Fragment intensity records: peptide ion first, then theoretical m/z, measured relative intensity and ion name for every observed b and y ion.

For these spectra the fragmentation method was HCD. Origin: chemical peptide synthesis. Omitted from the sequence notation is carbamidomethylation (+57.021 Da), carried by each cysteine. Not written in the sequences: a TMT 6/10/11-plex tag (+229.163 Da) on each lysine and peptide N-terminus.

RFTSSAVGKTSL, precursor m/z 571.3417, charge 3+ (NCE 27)
132.102 = 4.00 y1
193.639 = 2.67 b1++
219.134 = 12.00 y2
267.173 = 4.00 b2++
317.697 = 4.00 b3++
320.182 = 9.33 y3
361.213 = 8.00 b4++
367.734 = 4.00 y5++
404.729 = 12.00 b5++
417.268 = 14.66 y6++
440.248 = 27.99 b6++
452.787 = 2.67 y7++
489.782 = 100.00 b7++
518.293 = 20.00 b8++
677.440 = 8.00 y4
696.922 = 25.33 b9++
734.461 = 55.99 y5
747.446 = 12.00 b10++
790.962 = 2.67 b11++
833.529 = 16.00 y6
904.567 = 4.00 y7
978.557 = 4.00 b7
991.599 = 2.67 y8

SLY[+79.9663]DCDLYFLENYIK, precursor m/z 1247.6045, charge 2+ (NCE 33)
317.202 = 29.00 b1
376.276 = 100.00 y1
430.286 = 20.00 b2
489.360 = 38.99 y2
652.423 = 27.00 y3
673.316 = 13.00 b3
766.466 = 38.99 y4
788.343 = 54.00 b4
895.509 = 31.01 y5
948.374 = 7.00 b5
1008.593 = 28.00 y6
1063.401 = 58.01 b6
1155.661 = 37.99 y7
1176.485 = 26.00 b7
1318.724 = 21.00 y8
1339.548 = 31.01 b8
1431.808 = 27.00 y9
1486.616 = 18.99 b9
1546.835 = 4.00 y10
1599.700 = 10.00 b10
1706.866 = 16.00 y11
1728.743 = 7.00 b11
1821.893 = 5.00 y12
1842.786 = 4.00 b12

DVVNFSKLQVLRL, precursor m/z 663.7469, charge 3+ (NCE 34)
288.203 = 9.09 y2
345.197 = 81.84 b1
401.287 = 9.09 y3
444.266 = 54.54 b2
500.355 = 9.09 y4
543.334 = 36.35 b3
593.398 = 18.18 y8++
624.871 = 100.00 b7++
628.414 = 18.18 y5
657.377 = 54.54 b4
666.932 = 27.27 y9++
681.413 = 54.54 b8++
723.953 = 27.27 y10++
741.498 = 18.18 y6
745.443 = 90.92 b9++
773.488 = 27.27 y11++
794.977 = 54.54 b10++
804.445 = 9.09 b5
823.022 = 45.46 y12++
851.519 = 27.27 b11++

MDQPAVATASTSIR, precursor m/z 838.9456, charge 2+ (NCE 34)
175.119 = 22.00 y1
288.203 = 3.00 y2
361.211 = 18.99 b1
375.235 = 3.00 y3
476.238 = 100.00 b2
563.315 = 3.00 y5
604.296 = 41.99 b3
634.352 = 4.00 y6
701.349 = 4.00 b4
735.400 = 5.00 y7
772.386 = 14.00 b5
806.437 = 14.00 y8
871.455 = 14.00 b6
905.505 = 6.00 y9
942.492 = 9.00 b7
976.542 = 5.00 y10
1043.539 = 4.00 b8
1073.595 = 38.99 y11
1114.576 = 3.00 b9
1201.654 = 33.01 y12
1316.680 = 10.00 y13
1389.688 = 1.00 b12
1502.772 = 3.00 b13

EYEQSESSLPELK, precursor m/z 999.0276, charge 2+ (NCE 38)
359.213 = 47.00 b1
376.276 = 50.00 y1
489.360 = 37.99 y2
522.276 = 22.00 b2
618.402 = 4.00 y3
651.319 = 37.01 b3
715.455 = 100.00 y4
779.377 = 23.00 b4
828.539 = 11.00 y5
866.409 = 13.00 b5
915.571 = 8.00 y6
995.452 = 17.00 b6
1002.603 = 12.00 y7
1082.484 = 14.00 b7
1131.646 = 4.00 y8
1169.516 = 21.00 b8
1218.678 = 7.00 y9
1282.600 = 12.00 b9
1346.736 = 2.00 y10
1508.695 = 3.00 b11
1621.779 = 1.00 b12

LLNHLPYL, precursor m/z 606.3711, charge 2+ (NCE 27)
295.165 = 9.00 y2
354.224 = 23.00 b4++
392.218 = 100.00 y3
410.766 = 25.00 b5++
456.338 = 1.00 b2
459.292 = 7.00 b6++
505.302 = 7.00 y4
540.824 = 15.00 b7++
570.381 = 5.00 b3
707.440 = 29.00 b4
820.524 = 95.02 b5